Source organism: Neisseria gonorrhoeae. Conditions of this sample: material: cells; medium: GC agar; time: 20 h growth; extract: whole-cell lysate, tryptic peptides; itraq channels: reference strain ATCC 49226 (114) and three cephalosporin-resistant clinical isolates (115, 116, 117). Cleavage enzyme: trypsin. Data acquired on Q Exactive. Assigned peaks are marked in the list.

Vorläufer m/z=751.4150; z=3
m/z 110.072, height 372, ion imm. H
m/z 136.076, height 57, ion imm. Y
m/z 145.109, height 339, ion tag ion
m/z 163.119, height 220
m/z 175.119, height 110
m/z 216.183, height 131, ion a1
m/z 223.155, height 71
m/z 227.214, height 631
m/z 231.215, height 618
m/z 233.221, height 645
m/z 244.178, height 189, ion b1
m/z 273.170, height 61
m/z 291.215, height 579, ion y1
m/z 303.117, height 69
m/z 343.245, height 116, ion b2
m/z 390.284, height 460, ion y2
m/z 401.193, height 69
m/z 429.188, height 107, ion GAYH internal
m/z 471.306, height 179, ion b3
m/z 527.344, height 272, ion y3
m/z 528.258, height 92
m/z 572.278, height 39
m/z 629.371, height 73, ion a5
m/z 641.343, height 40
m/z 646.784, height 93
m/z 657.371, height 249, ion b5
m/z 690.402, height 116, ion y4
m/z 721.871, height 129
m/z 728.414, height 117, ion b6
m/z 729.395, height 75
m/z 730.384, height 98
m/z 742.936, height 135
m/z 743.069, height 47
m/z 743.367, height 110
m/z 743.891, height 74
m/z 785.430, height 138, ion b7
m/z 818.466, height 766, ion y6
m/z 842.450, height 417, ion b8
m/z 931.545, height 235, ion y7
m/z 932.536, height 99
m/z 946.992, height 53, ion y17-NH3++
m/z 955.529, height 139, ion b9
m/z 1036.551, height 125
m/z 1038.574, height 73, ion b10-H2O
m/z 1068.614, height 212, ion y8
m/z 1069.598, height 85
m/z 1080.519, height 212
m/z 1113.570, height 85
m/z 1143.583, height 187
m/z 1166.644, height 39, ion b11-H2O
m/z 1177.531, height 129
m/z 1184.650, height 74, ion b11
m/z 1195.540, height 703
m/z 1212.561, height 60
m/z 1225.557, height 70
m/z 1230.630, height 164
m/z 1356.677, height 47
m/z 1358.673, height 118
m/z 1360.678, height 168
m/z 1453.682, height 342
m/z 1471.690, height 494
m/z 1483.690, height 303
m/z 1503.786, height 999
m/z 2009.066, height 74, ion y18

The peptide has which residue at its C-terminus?
Lysine [K].

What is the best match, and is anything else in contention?
[+144.1021]-VVQGEAGGITQHIGAYHVK[+144.1021]
Chance of being right: 99%

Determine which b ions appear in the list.
b1, b2, b3, b5, b6, b7, b8, b9 and b11.

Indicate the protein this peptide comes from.
Translation initiation factor IF-2 (infB, Q5F797), residues 470 to 488.